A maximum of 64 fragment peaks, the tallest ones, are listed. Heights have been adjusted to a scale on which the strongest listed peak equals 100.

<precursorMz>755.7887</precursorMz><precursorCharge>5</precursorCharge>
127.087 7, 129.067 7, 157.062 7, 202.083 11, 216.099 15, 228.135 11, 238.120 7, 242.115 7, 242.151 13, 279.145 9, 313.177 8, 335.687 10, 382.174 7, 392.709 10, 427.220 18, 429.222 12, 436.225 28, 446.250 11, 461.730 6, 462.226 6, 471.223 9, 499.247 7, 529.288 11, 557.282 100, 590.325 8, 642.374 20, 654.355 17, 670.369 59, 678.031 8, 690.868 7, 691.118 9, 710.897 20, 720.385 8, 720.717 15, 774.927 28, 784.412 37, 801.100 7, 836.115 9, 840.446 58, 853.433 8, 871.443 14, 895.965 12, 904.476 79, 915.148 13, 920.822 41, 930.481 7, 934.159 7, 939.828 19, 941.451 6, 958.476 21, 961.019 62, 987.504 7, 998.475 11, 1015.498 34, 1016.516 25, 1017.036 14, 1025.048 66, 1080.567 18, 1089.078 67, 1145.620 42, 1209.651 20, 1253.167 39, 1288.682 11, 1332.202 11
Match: RSAGGQLNSSGPSASQLQQLQMQLQLERQHAQAAR - confident, 99%
Share of listed intensity explained: 87% | Bond coverage: 22 of 34 | Residues whose order the peaks leave open: R1-G5, L26-E27, R28-R35
Annotation: 129.067 [int. AG] | 202.083 [int. NS] | 216.099 [int. SQ] | 228.135 [int. LN] | 242.115 [int. SGP] | 242.151 [int. QL] | 279.145 [b6^2] | 313.177 [y8^3] | 335.687 [b7^2] | 392.709 [b8^2] | 427.220 [b9-H2O^2] | 429.222 [b5] | 436.225 [b9^2] | 471.223 [int. PSASQ] | 499.247 [b11-H2O^2] | 529.288 [a6] | 557.282 [b6] | 590.325 [y10^2] | 642.374 [a7] | 654.355 [y11^2] | 670.369 [b7] | 710.897 [y12^2] | 774.927 [y13^2] | 784.412 [b8] | 840.446 [y14^2] | 853.433 [b9-H2O] | 871.443 [b9] | 895.965 [y15-NH3^2] | 904.476 [y15^2] | 920.822 [y24^3] | 930.481 [a10] | 939.828 [y25^3] | 941.451 [b10-NH3] | 958.476 [b10] | 961.019 [y16^2] | 987.504 [a11] | 998.475 [b11-NH3] | 1015.498 [b11] | 1025.048 [y17^2] | 1080.567 [y18-NH3^2] | 1089.078 [y18^2] | 1145.620 [y19^2] | 1209.651 [y20^2] | 1253.167 [y21^2] | 1288.682 [y22^2] | 1332.202 [y23^2]

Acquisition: Digested with trypsin. The instrument was Orbitrap Exploris 480, and the fragmentation method was HCD.